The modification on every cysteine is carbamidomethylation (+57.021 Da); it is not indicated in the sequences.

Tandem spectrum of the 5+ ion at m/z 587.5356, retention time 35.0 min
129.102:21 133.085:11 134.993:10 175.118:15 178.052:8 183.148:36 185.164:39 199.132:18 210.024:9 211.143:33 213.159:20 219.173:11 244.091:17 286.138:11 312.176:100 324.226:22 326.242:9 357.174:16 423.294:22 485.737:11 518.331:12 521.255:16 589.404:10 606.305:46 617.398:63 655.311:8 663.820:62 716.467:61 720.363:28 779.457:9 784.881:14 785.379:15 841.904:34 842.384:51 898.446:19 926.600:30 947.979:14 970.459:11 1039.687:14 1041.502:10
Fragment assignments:
y1: 175.118
internal PL-CO: 183.148
internal LV-CO: 185.164
internal PL: 211.143
internal LV: 213.159
internal NE: 244.091
internal LDG: 286.138
y2: 312.176
internal PLI: 324.226
internal ILV: 326.242
internal INE: 357.174
internal VPLI: 423.294
y8^2+: 485.737
b4: 518.331
y9^2+: 521.255
a5: 589.404
y11^2+: 606.305
b5: 617.398
y12-NH3^2+: 655.311
y12^2+: 663.820
b6: 716.467
y13^2+: 720.363
y14^2+: 784.881
y14^2+ isotope: 785.379
y15^2+: 841.904
y16^2+: 898.446
b8: 926.600
y17^2+: 947.979
y8: 970.459
b9: 1039.687
y9: 1041.502
Call: KYILVVPLIVINELDGLAKGQETDHR
Estimated probability: 0.99
Precursor error: +1.0 ppm
Matched intensity: 85%
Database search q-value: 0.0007
Neutral mass: 2932.642 Da
Order not fixed by the main ion series: K1-L4, P7-L8, G16-L17, K19-D24

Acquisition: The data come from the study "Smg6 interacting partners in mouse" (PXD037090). Species: Mus musculus. Recorded for this sample: material: testis lysate; treatment: immunoprecipitation with anti-SMG6. Enzyme: trypsin. Fragment spectra were generated by HCD and measured on LTQ Orbitrap Elite.